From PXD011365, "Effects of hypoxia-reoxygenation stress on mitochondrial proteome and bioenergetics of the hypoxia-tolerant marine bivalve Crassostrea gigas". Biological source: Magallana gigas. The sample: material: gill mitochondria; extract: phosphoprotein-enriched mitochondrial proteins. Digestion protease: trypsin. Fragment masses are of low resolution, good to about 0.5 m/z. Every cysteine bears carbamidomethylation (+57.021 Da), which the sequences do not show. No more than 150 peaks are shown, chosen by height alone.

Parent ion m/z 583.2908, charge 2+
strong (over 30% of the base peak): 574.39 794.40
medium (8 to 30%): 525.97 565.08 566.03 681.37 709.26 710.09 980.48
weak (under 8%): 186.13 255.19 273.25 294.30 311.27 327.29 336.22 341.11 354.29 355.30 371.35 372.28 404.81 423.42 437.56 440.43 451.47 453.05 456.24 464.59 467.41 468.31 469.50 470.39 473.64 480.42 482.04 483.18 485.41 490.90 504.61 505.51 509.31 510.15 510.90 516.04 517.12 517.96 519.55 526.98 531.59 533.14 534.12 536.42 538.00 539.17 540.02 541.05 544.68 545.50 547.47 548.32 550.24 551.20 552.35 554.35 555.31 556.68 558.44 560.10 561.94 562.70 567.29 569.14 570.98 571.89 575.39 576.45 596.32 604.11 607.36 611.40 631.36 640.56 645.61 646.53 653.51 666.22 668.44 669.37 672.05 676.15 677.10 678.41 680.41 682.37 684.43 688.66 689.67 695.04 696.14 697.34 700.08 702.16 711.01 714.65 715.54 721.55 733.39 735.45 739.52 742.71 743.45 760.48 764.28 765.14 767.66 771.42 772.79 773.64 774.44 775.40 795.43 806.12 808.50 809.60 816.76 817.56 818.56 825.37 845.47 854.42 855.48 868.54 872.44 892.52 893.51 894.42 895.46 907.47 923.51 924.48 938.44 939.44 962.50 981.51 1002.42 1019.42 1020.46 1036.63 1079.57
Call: ANSVLEEEFK
Match confidence: firm
Alternatives: none close
Mods: none; Calculated monoisotopic mass: 1164.5663 Da; Mass error: +0.7 ppm; Share of listed intensity explained: 36%; Bonds covered: 7 of 9; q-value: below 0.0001; Order not fixed by the main ion series: A1-N2
Fragment matches: 574.39 [p-H2O++] | 794.40 [y6] | 681.37 [y5] | 980.48 [y8] | 552.35 [y4] | 795.43 [y6 isotope] | 893.51 [y7] | 354.29 [b4-H2O] | 981.51 [y8 isotope] | 1019.42 [b9] | 872.44 [b8] | 294.30 [y2] | 894.42 [y7 isotope] | 255.19 [b3-H2O] | 485.41 [b5] | 186.13 [b2] | 962.50 [y8-H2O] | 682.37 [y5 isotope] | 855.48 [b8-NH3] | 372.28 [b4] | 854.42 [b8-H2O]